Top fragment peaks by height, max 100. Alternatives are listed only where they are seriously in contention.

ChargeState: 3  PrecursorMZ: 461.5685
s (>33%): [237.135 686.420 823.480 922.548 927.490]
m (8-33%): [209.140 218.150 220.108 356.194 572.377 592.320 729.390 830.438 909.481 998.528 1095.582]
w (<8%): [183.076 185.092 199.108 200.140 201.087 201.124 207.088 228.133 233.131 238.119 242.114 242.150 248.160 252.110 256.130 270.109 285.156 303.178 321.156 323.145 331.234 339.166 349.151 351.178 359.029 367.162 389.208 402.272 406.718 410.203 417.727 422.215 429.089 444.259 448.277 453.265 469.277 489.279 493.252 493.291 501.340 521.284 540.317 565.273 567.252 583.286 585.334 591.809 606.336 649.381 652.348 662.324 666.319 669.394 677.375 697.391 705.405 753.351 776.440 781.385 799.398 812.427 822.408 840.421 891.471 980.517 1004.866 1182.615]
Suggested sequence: EASPAPTGSHSLTK, probability 0.99
Modifications: none; Elemental formula: C58H95N17O22; Precursor error: -0.1 ppm; Explained intensity: 35%; Bond coverage: 9 of 13; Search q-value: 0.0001; Source protein: Ribonucleoside-diphosphate reductase large chain 1 (RNR1, P21524); Protein positions: 814-827; Measured neutral mass: 1381.684 Da; Order taken from the database: E1-A2, G8-S9, S11-L12, T13-K14
Annotated peaks: 927.490 (y(9)); 830.438 (y(8)); 1095.582 (y(11)); 998.528 (y(10)); 729.390 (y(7)); 909.481 (y(9)-H2O); 356.194 (y(7)-H2O++); 183.076 (b(2)-H2O); 270.109 (b(3)-H2O); 980.517 (y(10)-H2O); 201.087 (b(2)); 238.119 (ASP-H2O internal); 1182.615 (y(12)); 248.160 (y(2)); 567.252 (PTGSHS internal); 256.130 (ASP internal); 448.277 (y(4)); 812.427 (y(8)-H2O); 406.718 (y(8)-H2O++); 367.162 (b(4)-H2O); 585.334 (y(5)); 591.809 (y(12)++)

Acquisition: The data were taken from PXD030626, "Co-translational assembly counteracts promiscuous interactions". Organism: Saccharomyces cerevisiae. Recorded for this sample: material: affinity pull-down eluate. Enzyme: trypsin. Acquired on Orbitrap Fusion Lumos. Peaks come from MaxQuant's processed lists, in which most multiply charged fragments are given as 1+.